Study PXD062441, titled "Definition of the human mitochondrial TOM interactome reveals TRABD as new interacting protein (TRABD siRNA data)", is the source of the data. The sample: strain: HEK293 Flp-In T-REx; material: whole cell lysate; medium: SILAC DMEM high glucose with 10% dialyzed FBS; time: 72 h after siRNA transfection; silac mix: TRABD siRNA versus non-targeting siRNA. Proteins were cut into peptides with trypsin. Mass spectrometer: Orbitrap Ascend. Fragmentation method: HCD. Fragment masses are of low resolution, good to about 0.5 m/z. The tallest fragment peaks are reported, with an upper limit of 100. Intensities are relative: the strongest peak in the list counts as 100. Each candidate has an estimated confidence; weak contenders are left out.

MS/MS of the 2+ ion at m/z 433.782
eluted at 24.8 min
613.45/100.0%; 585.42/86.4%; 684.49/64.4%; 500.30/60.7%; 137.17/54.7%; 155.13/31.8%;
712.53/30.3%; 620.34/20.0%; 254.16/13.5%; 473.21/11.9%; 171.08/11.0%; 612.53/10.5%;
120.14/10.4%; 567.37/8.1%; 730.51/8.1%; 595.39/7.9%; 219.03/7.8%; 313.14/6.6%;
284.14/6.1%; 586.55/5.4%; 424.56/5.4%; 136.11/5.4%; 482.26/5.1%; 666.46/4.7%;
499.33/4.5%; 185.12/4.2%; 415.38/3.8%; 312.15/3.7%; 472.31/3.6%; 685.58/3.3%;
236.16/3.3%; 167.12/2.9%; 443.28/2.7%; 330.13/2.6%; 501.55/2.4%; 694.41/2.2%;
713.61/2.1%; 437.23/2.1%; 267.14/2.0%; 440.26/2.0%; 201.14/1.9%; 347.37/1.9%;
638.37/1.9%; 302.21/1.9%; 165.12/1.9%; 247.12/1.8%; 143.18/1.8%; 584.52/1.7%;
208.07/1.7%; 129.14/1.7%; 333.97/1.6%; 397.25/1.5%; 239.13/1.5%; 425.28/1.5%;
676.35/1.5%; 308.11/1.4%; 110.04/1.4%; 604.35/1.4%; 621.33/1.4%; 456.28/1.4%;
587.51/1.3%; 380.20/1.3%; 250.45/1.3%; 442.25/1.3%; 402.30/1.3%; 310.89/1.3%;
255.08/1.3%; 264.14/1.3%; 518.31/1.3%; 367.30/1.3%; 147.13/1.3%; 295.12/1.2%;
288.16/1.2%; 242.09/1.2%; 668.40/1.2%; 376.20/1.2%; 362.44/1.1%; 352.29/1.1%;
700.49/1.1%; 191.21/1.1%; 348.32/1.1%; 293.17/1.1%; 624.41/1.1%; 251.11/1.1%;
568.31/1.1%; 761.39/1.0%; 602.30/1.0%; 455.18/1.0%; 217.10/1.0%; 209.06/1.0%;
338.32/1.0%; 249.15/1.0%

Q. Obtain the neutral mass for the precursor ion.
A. 865.549 Da, which is the difference m/z − 1.00728 multiplied by 2.

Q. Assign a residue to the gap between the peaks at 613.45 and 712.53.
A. Gap: 99.08 | Match: valine (V) | Residue mass: 99.07

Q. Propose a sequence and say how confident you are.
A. R(+10.01)YIGIVK(+8.01) (99%)

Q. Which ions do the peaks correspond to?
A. Imm-Y 136.11; y1-H2O 137.17; y1 155.13; y2-H2O 236.16; y2 254.16; b2-H2O 312.15; b2-NH3 313.14; b2 330.13; a3 415.38; b3 443.28; a4 472.31; b4-H2O 482.26; b4 500.30; b5-H2O 595.39; b5 613.45; b6-H2O 694.41; b6 712.53; b6 isotope 713.61

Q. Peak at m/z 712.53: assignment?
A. That's b6 at m/z 712.53, in other words the first 6 residues (RYIGIV), charge 1+.